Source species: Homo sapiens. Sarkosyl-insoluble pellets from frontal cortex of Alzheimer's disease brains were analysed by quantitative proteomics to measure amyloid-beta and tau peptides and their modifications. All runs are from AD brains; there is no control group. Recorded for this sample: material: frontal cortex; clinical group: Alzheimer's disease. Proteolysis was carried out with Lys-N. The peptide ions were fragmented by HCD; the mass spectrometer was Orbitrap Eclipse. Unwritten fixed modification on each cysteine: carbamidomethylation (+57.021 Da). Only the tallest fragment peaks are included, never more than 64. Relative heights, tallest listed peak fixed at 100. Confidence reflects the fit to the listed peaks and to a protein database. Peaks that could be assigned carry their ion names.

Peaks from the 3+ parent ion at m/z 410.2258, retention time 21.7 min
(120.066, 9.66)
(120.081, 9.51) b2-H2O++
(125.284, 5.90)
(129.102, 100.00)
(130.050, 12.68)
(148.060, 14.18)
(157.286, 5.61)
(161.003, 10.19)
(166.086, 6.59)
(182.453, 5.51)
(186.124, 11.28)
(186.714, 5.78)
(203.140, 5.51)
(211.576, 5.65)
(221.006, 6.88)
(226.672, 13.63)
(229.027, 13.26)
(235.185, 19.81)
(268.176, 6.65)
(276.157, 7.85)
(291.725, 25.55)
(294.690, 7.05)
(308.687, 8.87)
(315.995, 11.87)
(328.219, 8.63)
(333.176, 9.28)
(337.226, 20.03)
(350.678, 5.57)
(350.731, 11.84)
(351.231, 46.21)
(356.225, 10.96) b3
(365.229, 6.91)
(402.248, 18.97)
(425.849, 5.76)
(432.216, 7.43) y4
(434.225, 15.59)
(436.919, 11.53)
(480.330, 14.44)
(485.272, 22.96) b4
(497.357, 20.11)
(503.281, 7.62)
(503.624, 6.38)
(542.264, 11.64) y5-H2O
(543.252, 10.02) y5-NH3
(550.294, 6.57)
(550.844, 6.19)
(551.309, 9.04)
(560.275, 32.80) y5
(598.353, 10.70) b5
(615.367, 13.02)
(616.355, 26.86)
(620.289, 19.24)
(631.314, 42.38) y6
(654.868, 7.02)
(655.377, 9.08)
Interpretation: KQVEIAQREGA (confidence 0.99)
Modified residues: none | Formula: C51H89N17O18 | Monoisotopic mass: 1227.6571 Da | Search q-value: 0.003 | Observed mass: 1227.656 Da | Residues the ladder does not order: K1-V3, R8-A11